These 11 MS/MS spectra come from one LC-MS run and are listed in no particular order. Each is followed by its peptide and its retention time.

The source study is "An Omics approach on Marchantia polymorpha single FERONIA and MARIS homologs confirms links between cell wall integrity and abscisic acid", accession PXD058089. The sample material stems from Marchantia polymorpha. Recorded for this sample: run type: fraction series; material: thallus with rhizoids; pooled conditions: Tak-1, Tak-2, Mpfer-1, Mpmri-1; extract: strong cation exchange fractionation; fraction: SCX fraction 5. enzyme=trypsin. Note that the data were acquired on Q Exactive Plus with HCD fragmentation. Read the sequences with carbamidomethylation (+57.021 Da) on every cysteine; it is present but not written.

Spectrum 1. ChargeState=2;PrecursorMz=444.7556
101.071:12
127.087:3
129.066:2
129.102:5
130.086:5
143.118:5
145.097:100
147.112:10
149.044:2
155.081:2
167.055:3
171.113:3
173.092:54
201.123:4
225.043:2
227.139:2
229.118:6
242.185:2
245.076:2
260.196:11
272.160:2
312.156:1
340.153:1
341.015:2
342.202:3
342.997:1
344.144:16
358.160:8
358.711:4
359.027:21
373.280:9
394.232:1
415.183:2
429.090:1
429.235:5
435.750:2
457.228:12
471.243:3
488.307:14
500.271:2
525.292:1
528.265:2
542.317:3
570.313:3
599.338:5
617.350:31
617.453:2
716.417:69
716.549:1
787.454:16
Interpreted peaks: y1 (147.112), y2 (260.196), y3 (373.280), y4 (488.307), y5 (617.350), y6 (716.417), y6^2+ (358.711), y7 (787.454), y7^2+ (394.232), b2 (173.092), b3 (272.160), y1-H2O (129.102), y1-NH3 (130.086), y2-H2O (242.185), y5-H2O (599.338), b2-H2O (155.081), a2 (145.097), prec-H2O^2+ (435.750), int. AV-CO (143.118), int. AV (171.113), int. VE-CO (201.123), int. VE (229.118), int. ED (245.076), int. DLL (342.202), int. VED (344.144), int. EDL (358.160), int. AVED (415.183), int. VEDL (457.228), int. EDLL (471.243)
Top candidate: TAVEDLLK
Probability: 0.99
Elution time: 62.8 minutes

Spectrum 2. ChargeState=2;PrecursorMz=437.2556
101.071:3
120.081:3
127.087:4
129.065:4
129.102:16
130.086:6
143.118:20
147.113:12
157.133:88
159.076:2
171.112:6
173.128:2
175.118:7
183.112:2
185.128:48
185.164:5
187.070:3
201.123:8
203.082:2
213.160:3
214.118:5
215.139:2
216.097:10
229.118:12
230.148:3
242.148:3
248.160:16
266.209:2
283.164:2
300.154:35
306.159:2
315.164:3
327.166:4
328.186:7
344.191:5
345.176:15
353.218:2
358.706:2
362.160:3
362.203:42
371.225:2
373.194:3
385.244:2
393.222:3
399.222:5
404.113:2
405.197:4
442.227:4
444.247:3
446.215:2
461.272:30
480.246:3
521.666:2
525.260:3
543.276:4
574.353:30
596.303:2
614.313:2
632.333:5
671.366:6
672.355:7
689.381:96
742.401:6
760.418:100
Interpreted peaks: y1 (147.113), y2 (248.160), y3 (362.203), y4 (461.272), y5 (574.353), y6 (689.381), y7 (760.418), b2 (185.128), b3 (300.154), y1-H2O (129.102), y1-NH3 (130.086), y2-H2O (230.148), y3-H2O (344.191), y3-NH3 (345.176), y4-NH3 (444.247), y6-H2O (671.366), y6-NH3 (672.355), y7-H2O (742.401), a2 (157.133), int. AD-CO (159.076), int. LV-CO (185.164), int. AD (187.070), int. DL-CO (201.123), int. LV (213.160), int. VN (214.118), int. NT (216.097), int. DL (229.118), int. VNT (315.164), int. DLV (328.186), int. ADLV (399.222), int. DLVN (442.227)
Top candidate: IADLVNTK
Probability: 0.99
Elution time: 36.1 minutes

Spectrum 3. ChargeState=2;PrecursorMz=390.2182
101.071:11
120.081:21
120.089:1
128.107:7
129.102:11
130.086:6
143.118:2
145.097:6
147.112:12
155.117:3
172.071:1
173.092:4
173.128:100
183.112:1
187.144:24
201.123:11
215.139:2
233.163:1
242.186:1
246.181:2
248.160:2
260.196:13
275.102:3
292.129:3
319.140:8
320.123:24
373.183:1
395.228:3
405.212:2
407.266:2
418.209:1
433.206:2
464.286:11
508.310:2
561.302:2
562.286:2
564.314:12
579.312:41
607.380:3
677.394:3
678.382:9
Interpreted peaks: y1 (147.112), y2 (260.196), y3 (407.266), y4 (464.286), y5 (579.312), y6 (678.382), b2 (201.123), y1-H2O (129.102), y1-NH3 (130.086), y2-H2O (242.186), y5-H2O (561.302), y5-NH3 (562.286), b2-H2O (183.112), a2 (173.128), int. DGF (320.123), int. DGFI (433.206), F immonium (120.081)
Top candidate: TVDGFIK
Probability: 0.99
Elution time: 42.2 minutes

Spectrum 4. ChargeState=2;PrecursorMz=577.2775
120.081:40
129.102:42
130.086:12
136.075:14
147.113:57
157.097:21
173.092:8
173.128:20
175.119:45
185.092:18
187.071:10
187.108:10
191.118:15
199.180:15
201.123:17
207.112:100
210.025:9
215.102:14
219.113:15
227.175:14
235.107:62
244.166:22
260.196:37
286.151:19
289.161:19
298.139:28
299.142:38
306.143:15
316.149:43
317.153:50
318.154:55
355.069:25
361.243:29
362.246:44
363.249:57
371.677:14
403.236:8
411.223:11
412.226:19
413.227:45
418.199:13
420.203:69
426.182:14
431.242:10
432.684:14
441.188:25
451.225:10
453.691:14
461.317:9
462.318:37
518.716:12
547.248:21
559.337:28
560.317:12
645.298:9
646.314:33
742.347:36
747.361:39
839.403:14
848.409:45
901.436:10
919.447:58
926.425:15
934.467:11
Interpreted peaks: y1 (175.119), y3 (418.199), y4 (547.248), y5 (646.314), y6 (747.361), y7 (848.409), y8 (919.447), b2 (235.107), b3 (306.143), y8-H2O (901.436), y8-H2O^2+ (451.225), a2 (207.112), F immonium (120.081)
Top candidate: SFATTVEQDR
Probability: 0.99
Elution time: 42.5 minutes

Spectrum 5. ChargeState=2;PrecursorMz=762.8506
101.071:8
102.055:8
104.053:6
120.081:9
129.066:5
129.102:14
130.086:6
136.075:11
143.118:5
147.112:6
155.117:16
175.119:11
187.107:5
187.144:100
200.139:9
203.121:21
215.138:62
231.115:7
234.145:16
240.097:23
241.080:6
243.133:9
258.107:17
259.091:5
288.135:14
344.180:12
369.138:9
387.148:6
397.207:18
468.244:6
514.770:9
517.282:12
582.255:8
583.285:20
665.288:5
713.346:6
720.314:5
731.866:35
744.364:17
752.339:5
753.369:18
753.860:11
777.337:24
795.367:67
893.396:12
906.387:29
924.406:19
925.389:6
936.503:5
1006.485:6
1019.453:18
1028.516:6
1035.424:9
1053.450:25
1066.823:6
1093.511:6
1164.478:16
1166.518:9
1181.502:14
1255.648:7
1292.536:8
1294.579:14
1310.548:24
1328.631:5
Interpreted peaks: y1 (147.112), y2 (234.145), y3 (397.207), y4 (583.285), y6 (795.367), y7 (924.406), y8 (1053.450), y9 (1181.502), y10 (1310.548), b2 (215.138), b3 (344.180), y1-H2O (129.102), y1-NH3 (130.086), y9-NH3 (1164.478), y9-H2O^2+ (582.255), y10-H2O (1292.536), a2 (187.144), int. EQ-H2O (240.097), int. EE-H2O (241.080), int. LE (243.133), int. EQ (258.107), int. EE (259.091), int. EQE-H2O (369.138), int. EQE (387.148), Q immonium (101.071), E immonium (102.055), Y immonium (136.075)
Top candidate: TLEQEEPDWYSK
Probability: 0.90
Further peaks fit a co-eluting peptide: VMGAFLEGGSADENK, 2+, precursor 762.85. Ions: b2 (231.115), b3 (288.135), y7 (720.314), y8 (777.337), y13 (1294.579)
Elution time: 61.7 minutes

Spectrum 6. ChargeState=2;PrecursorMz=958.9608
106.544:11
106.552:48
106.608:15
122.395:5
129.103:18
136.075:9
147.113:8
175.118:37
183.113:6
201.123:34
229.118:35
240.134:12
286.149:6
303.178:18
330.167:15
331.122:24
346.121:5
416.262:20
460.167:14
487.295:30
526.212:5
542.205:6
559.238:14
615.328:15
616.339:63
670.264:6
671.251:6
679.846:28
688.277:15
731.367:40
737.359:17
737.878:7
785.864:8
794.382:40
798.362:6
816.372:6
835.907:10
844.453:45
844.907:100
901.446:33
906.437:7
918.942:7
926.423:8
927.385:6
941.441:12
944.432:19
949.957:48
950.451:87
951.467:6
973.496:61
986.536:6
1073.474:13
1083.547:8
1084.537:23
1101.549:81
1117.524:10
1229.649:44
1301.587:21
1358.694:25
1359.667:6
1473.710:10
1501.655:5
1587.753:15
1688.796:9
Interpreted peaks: y1 (175.118), y2 (303.178), y3 (416.262), y4 (487.295), y5 (616.339), y6 (731.367), y7 (844.453), y8 (973.496), y9 (1101.549), y10 (1229.649), y10^2+ (615.328), y11 (1358.694), y11^2+ (679.846), y12 (1473.710), y12^2+ (737.359), y13 (1587.753), y13^2+ (794.382), y14 (1688.796), y14^2+ (844.907), y15^2+ (901.446), b2 (229.118), b3 (330.167), b5 (559.238), b6 (688.277), b7 (816.372), b8 (944.432), b9 (1073.474), b11 (1301.587), b13 (1501.655), y2-NH3 (286.149), y9-H2O (1083.547), y9-NH3 (1084.537), y13-NH3^2+ (785.864), y14-H2O^2+ (835.907), b5-NH3 (542.205), b6-H2O (670.264), b6-NH3 (671.251), b7-H2O (798.362), b8-H2O (926.423), a2 (201.123), prec-H2O^2+ (949.957), prec-NH3^2+ (950.451), int. TND (331.122), int. TNDE (460.167)
Top candidate: DITNDEKQELDEALQR
Probability: 0.99
Elution time: 74.9 minutes

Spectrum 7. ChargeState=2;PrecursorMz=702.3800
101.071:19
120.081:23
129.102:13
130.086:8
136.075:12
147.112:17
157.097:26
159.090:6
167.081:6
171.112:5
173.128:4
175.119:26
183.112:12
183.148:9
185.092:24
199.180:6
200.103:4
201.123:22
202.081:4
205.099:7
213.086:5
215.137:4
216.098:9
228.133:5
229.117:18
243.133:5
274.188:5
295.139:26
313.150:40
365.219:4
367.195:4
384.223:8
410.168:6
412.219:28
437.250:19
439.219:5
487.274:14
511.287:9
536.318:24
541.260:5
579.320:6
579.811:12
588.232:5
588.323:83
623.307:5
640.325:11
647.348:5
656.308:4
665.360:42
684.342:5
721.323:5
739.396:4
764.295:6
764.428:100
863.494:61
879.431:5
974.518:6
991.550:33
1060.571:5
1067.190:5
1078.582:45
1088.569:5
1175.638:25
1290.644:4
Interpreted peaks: y1 (175.119), y2 (274.188), y3 (437.250), y4 (536.318), y5 (665.360), y6 (764.428), y7 (863.494), y8 (991.550), y9 (1078.582), y10 (1175.638), y10^2+ (588.323), b2 (229.117), b5 (541.260), b6 (640.325), b7 (739.396), y5-H2O (647.348), y8-NH3 (974.518), y8-H2O^2+ (487.274), y9-H2O (1060.571), y10-H2O^2+ (579.320), y10-NH3^2+ (579.811), b6-NH3 (623.307), a2 (201.123), int. PS-CO (157.097), int. PS-H2O (167.081), int. PS (185.092), int. DP (213.086), int. SQ (216.098), int. QV (228.133), int. PSQ-H2O (295.139), int. PSQ (313.150), int. PSQV (412.219), int. PSQVV (511.287), Q immonium (101.071), Y immonium (136.075)
Top candidate: LDPSQVVEVYVR
Probability: 0.99
Elution time: 84.3 minutes

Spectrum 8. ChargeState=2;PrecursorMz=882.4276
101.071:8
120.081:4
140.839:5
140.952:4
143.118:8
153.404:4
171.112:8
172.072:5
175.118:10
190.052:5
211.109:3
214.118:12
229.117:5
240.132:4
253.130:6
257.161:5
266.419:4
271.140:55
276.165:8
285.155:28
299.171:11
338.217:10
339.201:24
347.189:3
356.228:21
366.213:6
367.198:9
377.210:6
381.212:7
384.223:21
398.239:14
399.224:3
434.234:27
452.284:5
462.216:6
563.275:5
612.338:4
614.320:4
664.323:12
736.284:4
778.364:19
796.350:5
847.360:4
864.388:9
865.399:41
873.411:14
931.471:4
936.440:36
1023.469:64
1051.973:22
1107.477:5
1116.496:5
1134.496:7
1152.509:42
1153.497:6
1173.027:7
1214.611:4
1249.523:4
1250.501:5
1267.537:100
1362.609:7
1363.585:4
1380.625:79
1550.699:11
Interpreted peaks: y1 (175.118), y2 (276.165), y3 (377.210), y4 (434.234), y5 (563.275), y6 (664.323), y7 (778.364), y8 (865.399), y9 (936.440), y10 (1023.469), y11 (1152.509), y12 (1267.537), y13 (1380.625), b2 (214.118), b3 (271.140), b4 (384.223), b6 (612.338), y11-H2O (1134.496), y12-H2O (1249.523), y12-NH3 (1250.501), y13-H2O (1362.609), y13-NH3 (1363.585), b3-H2O (253.130), b4-H2O (366.213), b4-NH3 (367.198), a4 (356.228), prec-H2O^2+ (873.411), int. GL-CO (143.118), int. GL (171.112), int. NG (172.072), int. LD (229.117), int. NGL (285.155), int. NGLL (398.239), int. GLLD (399.224)
Top candidate: VNGLLDESASNTEGTTR
Probability: 0.99
Elution time: 50.0 minutes

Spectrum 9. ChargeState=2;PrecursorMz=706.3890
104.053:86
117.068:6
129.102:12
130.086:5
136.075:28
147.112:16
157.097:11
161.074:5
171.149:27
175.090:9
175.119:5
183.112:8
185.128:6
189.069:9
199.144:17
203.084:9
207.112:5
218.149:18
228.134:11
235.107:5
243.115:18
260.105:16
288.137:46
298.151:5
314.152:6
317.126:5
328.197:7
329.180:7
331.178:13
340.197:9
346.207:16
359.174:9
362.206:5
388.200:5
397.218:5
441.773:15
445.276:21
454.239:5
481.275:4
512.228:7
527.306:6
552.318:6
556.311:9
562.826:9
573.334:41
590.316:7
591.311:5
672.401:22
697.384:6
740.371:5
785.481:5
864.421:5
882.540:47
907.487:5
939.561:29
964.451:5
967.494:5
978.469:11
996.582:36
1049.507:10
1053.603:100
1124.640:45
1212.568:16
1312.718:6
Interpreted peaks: y1 (147.112), y2 (218.149), y3 (346.207), y4 (445.276), y5 (573.334), y6 (672.401), y7 (785.481), y8 (882.540), y8^2+ (441.773), y9 (939.561), y10 (996.582), y11 (1053.603), y11^2+ (527.306), y12 (1124.640), y12^2+ (562.826), b2 (157.097), b3 (288.137), b4 (359.174), b9 (740.371), b11 (967.494), y1-NH3 (130.086), y3-H2O (328.197), y3-NH3 (329.180), y5-NH3 (556.311), b7-H2O (512.228), a2 (129.102), a4 (331.178), prec-H2O^2+ (697.384), int. GM-CO (161.074), int. MA-CO (175.090), int. GM (189.069), int. MA (203.084), int. VQ (228.134), int. GMA (260.105), int. GMAG (317.126), M immonium (104.053)
Top candidate: VGMAGGGPLVQVQAK
Probability: 0.99
Elution time: 62.7 minutes

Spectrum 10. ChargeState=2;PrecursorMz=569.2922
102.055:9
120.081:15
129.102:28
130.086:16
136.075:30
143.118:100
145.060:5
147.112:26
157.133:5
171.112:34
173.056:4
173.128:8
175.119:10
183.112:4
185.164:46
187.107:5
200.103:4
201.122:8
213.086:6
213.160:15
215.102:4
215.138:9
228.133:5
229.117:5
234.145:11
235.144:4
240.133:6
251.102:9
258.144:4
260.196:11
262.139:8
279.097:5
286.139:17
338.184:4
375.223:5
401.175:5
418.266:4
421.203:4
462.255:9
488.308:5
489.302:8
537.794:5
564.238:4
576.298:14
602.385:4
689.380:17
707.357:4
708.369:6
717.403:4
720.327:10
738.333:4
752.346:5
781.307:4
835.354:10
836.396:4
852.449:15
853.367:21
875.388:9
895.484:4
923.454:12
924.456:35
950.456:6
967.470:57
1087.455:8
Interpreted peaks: y1 (147.112), y2 (262.139), y3 (375.223), y4 (462.255), y5 (576.298), y6 (689.380), y7 (852.449), y8 (967.470), b2 (171.112), b3 (286.139), y1-H2O (129.102), y1-NH3 (130.086), a2 (143.118), a3 (258.144), int. SL-CO (173.128), int. SL-H2O (183.112), int. VD-CO (187.107), int. SL (201.122), int. VD (215.102), int. LN (228.133), int. LD (229.117), int. DY-CO (251.102), int. DY (279.097), Y immonium (136.075)
Top candidate: AVDYLNSLDK
Probability: 0.99
Elution time: 64.5 minutes

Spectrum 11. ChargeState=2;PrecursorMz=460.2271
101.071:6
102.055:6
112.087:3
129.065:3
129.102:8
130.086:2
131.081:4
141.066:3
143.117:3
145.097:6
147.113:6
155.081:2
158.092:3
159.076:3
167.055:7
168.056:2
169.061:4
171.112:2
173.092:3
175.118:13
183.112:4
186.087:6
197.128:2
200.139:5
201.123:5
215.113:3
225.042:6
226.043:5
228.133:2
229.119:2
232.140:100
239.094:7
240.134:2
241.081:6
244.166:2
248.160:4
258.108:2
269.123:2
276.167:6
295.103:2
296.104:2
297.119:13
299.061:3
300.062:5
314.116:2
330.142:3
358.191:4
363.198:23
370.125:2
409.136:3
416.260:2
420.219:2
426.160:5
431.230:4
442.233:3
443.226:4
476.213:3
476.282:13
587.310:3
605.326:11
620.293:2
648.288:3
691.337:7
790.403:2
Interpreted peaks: y1 (175.118), y2 (276.167), y3 (363.198), y4 (476.282), y5 (605.326), y7 (790.403), y1-NH3 (158.092), y5-H2O (587.310), y6-H2O^2+ (358.191), b2-H2O (169.061), b3-H2O (297.119), b4-H2O (426.160), a1 (102.055), a2 (159.076), Q immonium (101.071), R-NH3 immonium (112.087)
Top candidate: EGQELSTR
Probability: 0.99
Elution time: 12.8 minutes